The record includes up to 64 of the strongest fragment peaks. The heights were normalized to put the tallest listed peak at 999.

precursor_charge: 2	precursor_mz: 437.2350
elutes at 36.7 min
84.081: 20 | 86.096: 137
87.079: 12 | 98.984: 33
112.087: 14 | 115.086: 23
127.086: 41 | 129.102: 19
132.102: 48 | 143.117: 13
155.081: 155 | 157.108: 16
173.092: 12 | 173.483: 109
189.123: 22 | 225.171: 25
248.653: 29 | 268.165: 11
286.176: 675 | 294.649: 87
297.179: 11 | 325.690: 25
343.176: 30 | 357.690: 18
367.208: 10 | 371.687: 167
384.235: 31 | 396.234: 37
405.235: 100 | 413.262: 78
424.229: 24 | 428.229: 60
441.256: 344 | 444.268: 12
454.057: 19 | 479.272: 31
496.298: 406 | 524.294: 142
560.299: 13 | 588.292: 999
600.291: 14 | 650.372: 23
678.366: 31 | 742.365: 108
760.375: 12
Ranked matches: {"RLGGGM[Oxidation]PGL": "near certain"}
Calculated monoisotopic mass: 872.4538 Da
Protein match: 26S proteasome non-ATPase regulatory subunit 14 (PSMD14, O00487)
Protein positions: 6-14
Protein's organism: Homo sapiens
Neutral mass: 872.455 Da
Peak assignments: 132.102 y1+ +L; 189.123 y2+ +G; 286.176 y3+ +P; 384.235 b4+; 441.256 b5+ +G; 588.292 b6+ +M[Oxidation]; 294.649 b6++; 343.176 b7++ +P; 742.365 b8+ +G; 371.687 b8++; 268.165 y3-H2O+; 367.208 b4-NH3+; 424.229 b5-NH3+; 524.294 b6-CH4SO+; 678.366 b8-CH4SO+; 413.262 a5+; 560.299 a6+; 405.235 precursor-CH4SO++; 428.229 precursor-H2O++; 127.086 internal PG-CO; 155.081 internal PG; 86.096 Imm-L/I; 112.087 Imm-R-NH3

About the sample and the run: The sample was taken from Homo sapiens. Conditions of this sample: run type: fraction series; strain: SK-N-MC expressing HLA-A*02:01; material: cells; health: Ewing sarcoma; treatment: interferon gamma; dose: 100 IU/mL; time: 24 h; extract: HLA class I peptides (bb7.2 immunoprecipitation); fraction: 10. A protease was not used on the sample before the peptides were measured. MS instrument: Orbitrap Fusion | fragmentation: HCD.